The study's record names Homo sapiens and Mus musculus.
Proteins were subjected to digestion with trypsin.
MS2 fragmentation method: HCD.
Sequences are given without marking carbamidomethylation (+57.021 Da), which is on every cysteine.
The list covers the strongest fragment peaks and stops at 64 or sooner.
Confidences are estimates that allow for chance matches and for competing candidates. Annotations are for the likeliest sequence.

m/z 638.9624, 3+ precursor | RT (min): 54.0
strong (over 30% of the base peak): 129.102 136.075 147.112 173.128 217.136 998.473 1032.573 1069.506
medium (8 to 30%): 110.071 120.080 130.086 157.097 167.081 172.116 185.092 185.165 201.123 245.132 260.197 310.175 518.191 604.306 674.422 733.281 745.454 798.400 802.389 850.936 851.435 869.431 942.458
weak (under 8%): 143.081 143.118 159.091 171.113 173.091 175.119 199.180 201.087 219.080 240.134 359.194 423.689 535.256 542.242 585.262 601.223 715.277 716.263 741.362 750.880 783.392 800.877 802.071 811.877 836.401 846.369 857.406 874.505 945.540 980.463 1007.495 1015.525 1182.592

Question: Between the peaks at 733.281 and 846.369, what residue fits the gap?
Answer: The observed gap, 113.088, agrees with the residue mass of leucine or isoleucine (L/I), 113.084.

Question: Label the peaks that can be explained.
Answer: 147.112 is y1, 310.175 is y2, 604.306 is y4, 741.362 is y5, 798.400 is y6, 869.431 is y7, 998.473 is y8, 1069.506 is y9, 535.256 is y9^2+, 1182.592 is y10, 185.092 is b2, 518.191 is b5, 733.281 is b7, 846.369 is b8, 129.102 is y1-H2O, 130.086 is y1-NH3, 980.463 is y8-H2O, 167.081 is b2-H2O, 601.223 is b6-H2O, 715.277 is b7-H2O, 716.263 is b7-NH3, 157.097 is a2, 173.091 is AE-CO internal, 201.087 is AE internal, 219.080 is SM internal, 110.071 is immonium H, 120.080 is immonium F, 136.075 is immonium Y

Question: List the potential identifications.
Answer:
1. PSMSDTNLAEAGHFFYK, 99%

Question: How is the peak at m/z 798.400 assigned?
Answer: Identity of m/z 798.400: y6 - the last 6 residues (GHFFYK), charge 1+.